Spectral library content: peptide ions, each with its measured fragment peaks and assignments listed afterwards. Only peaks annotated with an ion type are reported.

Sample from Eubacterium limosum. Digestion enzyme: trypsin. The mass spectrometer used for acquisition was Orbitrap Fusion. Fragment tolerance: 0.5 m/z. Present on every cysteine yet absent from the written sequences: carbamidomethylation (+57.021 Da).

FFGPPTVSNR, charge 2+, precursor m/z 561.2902
267.2:339 = a(2)
289.2:52 = y(2)
295.2:233 = b(2)
352.3:51 = b(3)
376.3:52 = y(3)
385.9:427 = y(7)^2+
414.4:443 = y(8)^2+
475.3:51 = y(4)
487.7:127 = y(9)^2+
528.3:73 = b(5)-H2O
552.3:402 = parent-H2O^2+
576.4:37 = y(5)
673.3:201 = y(6)
770.5:71 = y(7)
771.3:36 = y(7) M+1
827.4:999 = y(8)
828.5:394 = y(8) M+1
Conf.: 99%